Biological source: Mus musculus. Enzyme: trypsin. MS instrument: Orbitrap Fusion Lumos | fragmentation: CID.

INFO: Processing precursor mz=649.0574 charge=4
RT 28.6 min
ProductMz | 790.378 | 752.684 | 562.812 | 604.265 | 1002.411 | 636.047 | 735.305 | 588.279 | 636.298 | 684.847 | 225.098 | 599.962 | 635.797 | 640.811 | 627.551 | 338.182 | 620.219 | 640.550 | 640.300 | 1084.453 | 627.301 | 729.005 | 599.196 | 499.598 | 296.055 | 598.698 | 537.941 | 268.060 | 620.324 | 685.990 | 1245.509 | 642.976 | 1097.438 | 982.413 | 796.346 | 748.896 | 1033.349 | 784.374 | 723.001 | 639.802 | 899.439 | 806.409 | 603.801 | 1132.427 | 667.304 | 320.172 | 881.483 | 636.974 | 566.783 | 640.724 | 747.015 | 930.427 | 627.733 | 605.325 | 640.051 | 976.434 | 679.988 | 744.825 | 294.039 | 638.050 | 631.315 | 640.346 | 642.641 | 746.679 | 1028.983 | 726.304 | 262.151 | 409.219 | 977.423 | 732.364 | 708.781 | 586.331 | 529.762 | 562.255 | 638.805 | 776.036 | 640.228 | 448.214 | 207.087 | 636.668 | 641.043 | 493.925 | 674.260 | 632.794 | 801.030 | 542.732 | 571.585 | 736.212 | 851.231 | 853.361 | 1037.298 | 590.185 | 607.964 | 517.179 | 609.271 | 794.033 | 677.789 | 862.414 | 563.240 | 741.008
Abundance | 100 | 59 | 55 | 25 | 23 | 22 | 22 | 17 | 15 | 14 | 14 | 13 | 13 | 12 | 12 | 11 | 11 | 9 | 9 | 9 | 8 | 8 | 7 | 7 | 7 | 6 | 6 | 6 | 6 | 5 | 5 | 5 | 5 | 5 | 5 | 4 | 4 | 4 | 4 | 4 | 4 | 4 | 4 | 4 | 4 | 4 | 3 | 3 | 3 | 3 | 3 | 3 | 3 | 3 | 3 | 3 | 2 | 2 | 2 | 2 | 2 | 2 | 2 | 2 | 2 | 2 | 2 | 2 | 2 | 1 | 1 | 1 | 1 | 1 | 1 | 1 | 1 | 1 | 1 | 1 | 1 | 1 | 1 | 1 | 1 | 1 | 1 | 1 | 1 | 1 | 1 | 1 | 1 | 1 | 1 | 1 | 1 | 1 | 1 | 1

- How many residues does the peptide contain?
  It has 23 residues.

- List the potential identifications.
  SHLAEEEGEDKEDSRPPTPVSQR
How sure: almost certain, 99%

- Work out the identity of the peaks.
  207.087 [b2-H2O]; 225.098 [b2]; 320.172 [b3-H2O]; 338.182 [b3]; 409.219 [b4]; 499.598 [y13^3]; 537.941 [y14^3]; 562.812 [y10^2]; 571.585 [b15^3]; 586.331 [y5]; 599.962 [y16^3]; 604.265 [b11-H2O^2]; 620.324 [y11^2]; 627.301 [y22^4]; 627.551 [y22^4 iso1]; 642.976 [y17^3]; 667.304 [b6]; 677.789 [b12^2]; 684.847 [y12^2]; 685.990 [y18^3]; 726.304 [b13-H2O^2]; 729.005 [y19^3]; 735.305 [b13^2]; 748.896 [y13^2]; 752.684 [y20^3]; 790.378 [y21^3]; 796.346 [b7]; 806.409 [y14^2]; 853.361 [b8]; 862.414 [y15-NH3^2]; 881.483 [y8]; 899.439 [y16^2]; 982.413 [b9]; 1097.438 [b10]